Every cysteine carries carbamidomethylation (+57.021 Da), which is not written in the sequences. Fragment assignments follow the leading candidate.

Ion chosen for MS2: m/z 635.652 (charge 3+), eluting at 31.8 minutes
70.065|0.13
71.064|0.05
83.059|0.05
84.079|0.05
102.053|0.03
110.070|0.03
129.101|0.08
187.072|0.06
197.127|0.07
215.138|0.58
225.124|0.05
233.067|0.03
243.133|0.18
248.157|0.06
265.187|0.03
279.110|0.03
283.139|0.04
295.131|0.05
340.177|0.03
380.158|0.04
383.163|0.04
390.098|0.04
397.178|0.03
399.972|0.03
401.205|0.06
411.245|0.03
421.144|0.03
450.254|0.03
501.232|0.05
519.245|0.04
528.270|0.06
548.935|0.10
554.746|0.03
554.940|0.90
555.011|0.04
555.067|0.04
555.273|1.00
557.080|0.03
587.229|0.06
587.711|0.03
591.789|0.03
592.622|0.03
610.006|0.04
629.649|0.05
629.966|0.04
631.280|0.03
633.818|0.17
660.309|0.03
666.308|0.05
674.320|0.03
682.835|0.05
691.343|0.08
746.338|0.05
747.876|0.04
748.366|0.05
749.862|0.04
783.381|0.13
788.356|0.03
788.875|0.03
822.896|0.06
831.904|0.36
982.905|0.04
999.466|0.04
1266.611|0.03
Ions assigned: 555.27 -> y(16)^3 isotope, 554.94 -> y(16)^3, 215.14 -> a(2), 831.90 -> y(16)^2, 243.13 -> b(2), 633.82 -> y(12)^2, 70.07 -> immonium P, 783.38 -> y(15)^2, 129.10 -> y(1)-18, 248.16 -> y(2), 822.90 -> y(16)-18^2, 84.08 -> immonium K-17, 225.12 -> b(2)-18, 629.65 -> prec-18^3, 283.14 -> internal PAN, 383.16 -> internal NNPG, 629.97 -> prec-17^3, 747.88 -> y(14)^2, 999.47 -> y(9), 110.07 -> immonium H, 397.18 -> internal PANN, 1266.61 -> y(12), 660.31 -> y(6)
Proposed sequence: ELPANNPGLHTTPDEATK
Probability: 0.90
Modifications: none
Intensity explained: 70%
Backbone bonds with an ion: 7 of 17
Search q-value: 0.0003
Precursor neutral mass: 1903.934 Da
Order not shown by the fragments: E1-L2, P7-L9, H10-T12, P13-A16, T17-K18

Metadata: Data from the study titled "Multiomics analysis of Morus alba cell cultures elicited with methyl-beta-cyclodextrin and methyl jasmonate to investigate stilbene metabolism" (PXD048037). Material from Morus alba was analysed. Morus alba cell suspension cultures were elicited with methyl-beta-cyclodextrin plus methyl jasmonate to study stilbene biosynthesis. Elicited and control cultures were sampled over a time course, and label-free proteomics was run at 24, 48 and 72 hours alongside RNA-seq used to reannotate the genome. Sample conditions: material: suspension culture cells; extract: total protein, phenol extraction, tryptic digest. Digestion of the proteins employed trypsin. Fragmentation by CID; spectra measured on 6550 iFunnel Q-TOF LC/MS.